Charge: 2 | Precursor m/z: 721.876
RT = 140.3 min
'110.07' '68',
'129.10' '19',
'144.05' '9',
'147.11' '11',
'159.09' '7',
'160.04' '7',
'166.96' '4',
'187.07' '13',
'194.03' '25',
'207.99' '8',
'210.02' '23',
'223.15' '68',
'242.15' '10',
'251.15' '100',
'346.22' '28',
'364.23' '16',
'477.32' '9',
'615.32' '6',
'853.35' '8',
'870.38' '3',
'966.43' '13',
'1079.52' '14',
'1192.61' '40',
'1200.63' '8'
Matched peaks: 251.15 b2 | 223.15 a2 | 110.07 imm(H) | 1192.61 y10 | 346.22 b3-H2O | 129.10 y1-H2O | 364.23 b3 | 1079.52 y9 | 966.43 y8 | 147.11 y1 | 477.32 b4 | 853.35 y7
Best match: HLLIIMNEMNSK 0.90
PTMs: none
Explained intensity: 76%
Cleavages seen: 5 of 11
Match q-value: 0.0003
Observed mass: 1441.737 Da

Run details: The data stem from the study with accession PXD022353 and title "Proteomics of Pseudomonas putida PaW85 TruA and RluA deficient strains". The origin of the sample is Pseudomonas putida KT2440. Sample conditions: strain: PaW85 (KT2440 isogenic); material: whole cells; genotype: rluA deletion; medium: M9 glucose + casamino acids; time: mid-log phase. Enzymatic digestion was performed using trypsin. What were the spectra measured on? LTQ Orbitrap XL.